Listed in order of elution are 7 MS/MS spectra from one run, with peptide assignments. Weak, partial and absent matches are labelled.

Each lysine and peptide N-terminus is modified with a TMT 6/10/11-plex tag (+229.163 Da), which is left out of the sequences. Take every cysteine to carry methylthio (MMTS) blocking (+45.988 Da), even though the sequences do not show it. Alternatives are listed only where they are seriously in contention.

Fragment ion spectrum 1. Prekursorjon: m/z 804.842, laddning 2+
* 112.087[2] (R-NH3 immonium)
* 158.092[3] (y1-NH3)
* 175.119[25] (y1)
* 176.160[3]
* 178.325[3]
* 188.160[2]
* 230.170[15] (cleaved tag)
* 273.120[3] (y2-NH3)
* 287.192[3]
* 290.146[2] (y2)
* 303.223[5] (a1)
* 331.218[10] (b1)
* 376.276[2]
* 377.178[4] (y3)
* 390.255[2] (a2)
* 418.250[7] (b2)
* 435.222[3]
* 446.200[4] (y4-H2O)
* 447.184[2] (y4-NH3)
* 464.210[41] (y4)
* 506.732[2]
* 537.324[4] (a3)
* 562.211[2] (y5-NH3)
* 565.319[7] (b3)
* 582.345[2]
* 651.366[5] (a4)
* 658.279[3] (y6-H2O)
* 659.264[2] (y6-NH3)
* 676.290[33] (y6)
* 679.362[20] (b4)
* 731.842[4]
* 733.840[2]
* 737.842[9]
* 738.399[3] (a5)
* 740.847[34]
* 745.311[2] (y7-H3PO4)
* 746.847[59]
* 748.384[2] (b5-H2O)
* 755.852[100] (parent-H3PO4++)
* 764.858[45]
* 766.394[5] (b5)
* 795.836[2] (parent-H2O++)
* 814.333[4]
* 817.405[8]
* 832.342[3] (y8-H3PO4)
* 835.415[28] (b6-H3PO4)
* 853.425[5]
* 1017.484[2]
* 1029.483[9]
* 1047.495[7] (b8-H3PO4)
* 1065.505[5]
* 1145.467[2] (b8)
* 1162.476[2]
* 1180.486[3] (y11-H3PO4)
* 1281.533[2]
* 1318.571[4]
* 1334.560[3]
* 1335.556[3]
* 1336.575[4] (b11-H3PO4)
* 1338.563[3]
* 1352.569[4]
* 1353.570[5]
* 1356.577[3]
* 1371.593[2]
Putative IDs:
* TSFNSS[Phospho]PDSSDR | very high, 99%
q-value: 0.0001

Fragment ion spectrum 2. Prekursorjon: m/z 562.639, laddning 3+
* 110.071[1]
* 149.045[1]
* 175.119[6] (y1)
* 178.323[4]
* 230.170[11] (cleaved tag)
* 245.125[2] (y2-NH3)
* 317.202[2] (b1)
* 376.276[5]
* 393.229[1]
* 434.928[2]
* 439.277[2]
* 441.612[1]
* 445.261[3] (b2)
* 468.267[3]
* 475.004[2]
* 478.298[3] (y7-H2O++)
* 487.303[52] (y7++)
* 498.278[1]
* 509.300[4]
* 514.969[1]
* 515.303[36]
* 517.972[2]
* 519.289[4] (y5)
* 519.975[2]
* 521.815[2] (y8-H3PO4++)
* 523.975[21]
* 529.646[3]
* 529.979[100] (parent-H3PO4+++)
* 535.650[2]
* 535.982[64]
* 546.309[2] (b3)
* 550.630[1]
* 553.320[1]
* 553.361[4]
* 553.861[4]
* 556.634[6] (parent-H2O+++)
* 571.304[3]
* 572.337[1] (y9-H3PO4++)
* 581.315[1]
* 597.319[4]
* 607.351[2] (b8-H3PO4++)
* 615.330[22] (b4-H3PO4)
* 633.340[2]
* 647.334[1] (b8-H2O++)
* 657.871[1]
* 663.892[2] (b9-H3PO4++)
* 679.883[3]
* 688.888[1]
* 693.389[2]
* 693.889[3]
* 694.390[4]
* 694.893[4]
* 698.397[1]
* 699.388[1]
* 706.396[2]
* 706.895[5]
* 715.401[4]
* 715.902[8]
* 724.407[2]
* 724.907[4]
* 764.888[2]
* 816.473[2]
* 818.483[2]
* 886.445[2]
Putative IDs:
* SQTS[Phospho]PKGSLSR | high, 95%
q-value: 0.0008

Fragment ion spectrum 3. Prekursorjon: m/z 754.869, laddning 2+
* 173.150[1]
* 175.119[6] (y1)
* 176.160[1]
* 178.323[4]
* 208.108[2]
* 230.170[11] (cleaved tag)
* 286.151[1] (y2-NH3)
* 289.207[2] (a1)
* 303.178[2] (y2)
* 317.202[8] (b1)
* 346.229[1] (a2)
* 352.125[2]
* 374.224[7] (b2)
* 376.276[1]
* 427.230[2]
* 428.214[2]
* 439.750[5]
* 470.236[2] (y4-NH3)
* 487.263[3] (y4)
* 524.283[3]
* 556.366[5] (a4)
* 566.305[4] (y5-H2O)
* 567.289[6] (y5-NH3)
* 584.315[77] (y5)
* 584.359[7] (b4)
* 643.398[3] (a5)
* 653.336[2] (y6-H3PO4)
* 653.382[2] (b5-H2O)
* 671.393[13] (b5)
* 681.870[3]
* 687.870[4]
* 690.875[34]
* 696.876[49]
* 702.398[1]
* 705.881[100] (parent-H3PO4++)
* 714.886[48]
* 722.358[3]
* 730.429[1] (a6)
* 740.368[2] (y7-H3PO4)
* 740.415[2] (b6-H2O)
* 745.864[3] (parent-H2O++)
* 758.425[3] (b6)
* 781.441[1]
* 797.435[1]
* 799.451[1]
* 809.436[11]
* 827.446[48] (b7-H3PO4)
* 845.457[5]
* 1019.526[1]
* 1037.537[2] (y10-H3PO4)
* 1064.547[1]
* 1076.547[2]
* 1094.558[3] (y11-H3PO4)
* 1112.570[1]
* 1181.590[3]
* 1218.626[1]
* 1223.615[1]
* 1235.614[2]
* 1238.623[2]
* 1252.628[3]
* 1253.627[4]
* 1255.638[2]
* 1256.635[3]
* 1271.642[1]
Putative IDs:
* SGPLSSS[Phospho]PPSQR | very high, 99%

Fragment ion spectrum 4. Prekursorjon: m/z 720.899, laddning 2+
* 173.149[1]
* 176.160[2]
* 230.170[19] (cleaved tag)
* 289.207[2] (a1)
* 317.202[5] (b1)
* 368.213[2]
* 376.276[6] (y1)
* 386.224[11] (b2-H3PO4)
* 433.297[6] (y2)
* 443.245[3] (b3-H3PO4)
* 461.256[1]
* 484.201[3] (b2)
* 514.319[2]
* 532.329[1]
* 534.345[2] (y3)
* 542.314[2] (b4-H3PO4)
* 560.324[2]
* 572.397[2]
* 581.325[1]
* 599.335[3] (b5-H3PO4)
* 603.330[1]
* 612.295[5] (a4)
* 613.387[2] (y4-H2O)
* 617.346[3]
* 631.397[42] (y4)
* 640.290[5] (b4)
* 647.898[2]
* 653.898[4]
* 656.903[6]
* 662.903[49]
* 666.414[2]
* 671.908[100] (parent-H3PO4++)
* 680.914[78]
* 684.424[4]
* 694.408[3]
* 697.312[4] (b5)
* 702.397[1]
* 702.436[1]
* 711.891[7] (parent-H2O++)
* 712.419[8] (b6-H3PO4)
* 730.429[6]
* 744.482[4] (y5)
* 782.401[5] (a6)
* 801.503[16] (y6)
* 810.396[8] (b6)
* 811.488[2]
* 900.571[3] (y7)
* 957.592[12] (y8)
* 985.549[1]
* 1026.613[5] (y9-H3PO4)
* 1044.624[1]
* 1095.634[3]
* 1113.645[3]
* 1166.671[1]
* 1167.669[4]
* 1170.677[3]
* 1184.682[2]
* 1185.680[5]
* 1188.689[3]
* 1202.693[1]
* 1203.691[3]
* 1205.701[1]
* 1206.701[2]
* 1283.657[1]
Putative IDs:
* SS[Phospho]GVGLPTGK | high, 95%
* S[Phospho]SGVGLPTGK | very low, 5%

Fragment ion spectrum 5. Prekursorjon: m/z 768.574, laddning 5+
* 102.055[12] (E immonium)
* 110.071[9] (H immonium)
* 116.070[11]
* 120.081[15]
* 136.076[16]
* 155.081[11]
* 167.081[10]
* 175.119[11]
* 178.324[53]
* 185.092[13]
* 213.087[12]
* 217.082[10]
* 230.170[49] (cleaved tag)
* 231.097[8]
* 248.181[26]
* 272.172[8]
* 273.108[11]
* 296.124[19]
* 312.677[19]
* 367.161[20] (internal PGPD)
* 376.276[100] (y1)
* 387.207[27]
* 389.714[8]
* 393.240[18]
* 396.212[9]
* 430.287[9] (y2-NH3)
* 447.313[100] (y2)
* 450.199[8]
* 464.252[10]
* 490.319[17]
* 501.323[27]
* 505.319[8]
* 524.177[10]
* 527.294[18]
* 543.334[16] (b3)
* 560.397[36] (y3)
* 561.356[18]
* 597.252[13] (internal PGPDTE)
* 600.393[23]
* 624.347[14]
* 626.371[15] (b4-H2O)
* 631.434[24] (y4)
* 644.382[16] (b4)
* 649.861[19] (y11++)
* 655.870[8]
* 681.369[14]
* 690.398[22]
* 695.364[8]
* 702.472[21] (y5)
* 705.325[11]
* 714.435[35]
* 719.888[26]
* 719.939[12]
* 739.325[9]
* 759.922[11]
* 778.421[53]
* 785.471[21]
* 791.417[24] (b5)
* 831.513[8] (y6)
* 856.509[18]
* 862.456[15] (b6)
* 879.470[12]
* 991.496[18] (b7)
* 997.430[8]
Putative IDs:
* ALETM[Oxidation]AEQTTDVVHS[Phospho]PSTDTTPGPDTEAALAK | low, 40%
* ALETM[Oxidation]AEQTTDVVHSPSTDTT[Phospho]PGPDTEAALAK | very low, 15%
* ALETM[Oxidation]AEQT[Phospho]TDVVHSPSTDTTPGPDTEAALAK | very low, 10%
* ALETM[Oxidation]AEQTTDVVHSPS[Phospho]TDTTPGPDTEAALAK | very low, 10%
* something else | very low, 25%

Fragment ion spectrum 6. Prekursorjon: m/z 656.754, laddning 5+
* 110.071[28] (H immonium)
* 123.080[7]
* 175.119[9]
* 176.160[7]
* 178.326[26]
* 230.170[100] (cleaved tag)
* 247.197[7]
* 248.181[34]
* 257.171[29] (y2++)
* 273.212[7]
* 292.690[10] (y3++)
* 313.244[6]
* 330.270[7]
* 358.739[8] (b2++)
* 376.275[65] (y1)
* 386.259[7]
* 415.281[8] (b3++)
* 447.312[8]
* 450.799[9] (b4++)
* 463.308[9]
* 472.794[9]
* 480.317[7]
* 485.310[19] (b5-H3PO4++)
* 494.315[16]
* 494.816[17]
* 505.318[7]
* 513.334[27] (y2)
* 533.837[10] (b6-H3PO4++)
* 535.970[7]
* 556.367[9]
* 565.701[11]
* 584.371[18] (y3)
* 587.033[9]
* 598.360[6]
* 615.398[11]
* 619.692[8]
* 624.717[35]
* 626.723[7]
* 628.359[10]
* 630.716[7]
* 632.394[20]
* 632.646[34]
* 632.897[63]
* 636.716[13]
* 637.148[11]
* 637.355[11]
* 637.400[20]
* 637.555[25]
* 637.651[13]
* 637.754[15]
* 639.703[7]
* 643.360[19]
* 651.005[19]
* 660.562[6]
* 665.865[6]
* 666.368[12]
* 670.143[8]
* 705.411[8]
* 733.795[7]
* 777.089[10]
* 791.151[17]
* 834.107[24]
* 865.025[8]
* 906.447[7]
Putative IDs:
* KEIAS[Phospho]PPCVEKLSDDGNVAHK | moderate, 75%
* KEIASPPCVEKLS[Phospho]DDGNVAHK | very low, 15%

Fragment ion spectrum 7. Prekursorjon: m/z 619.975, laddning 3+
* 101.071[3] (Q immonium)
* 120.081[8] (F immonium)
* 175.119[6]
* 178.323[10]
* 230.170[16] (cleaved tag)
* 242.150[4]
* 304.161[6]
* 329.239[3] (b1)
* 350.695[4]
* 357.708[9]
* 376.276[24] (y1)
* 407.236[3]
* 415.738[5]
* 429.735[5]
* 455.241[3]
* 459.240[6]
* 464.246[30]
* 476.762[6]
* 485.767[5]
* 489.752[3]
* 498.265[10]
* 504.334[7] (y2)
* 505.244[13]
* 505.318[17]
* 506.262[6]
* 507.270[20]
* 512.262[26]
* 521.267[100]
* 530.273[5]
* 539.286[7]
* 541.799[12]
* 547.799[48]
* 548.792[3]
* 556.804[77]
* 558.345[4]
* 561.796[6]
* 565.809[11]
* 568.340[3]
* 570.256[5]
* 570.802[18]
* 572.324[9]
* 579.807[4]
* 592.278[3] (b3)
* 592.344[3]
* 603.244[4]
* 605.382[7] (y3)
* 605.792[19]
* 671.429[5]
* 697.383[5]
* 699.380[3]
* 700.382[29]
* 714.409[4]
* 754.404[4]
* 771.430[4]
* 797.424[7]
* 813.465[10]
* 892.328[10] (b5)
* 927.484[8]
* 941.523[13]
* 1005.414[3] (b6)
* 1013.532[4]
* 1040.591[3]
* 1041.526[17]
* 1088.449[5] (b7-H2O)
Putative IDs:
* VCNY[Phospho]GLTFTQK | high, 90%
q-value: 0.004

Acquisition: The sample was taken from Mus musculus. The sample: strain: C57BL/6J; material: quadriceps muscle; extract: TiO2 phosphopeptide enrichment (acetyl-lysine flow-through); sex: male; mixed groups: young, aged, aged + Corylin, pooled reference. The digestion used trypsin. Acquisition was done on Orbitrap Fusion Lumos.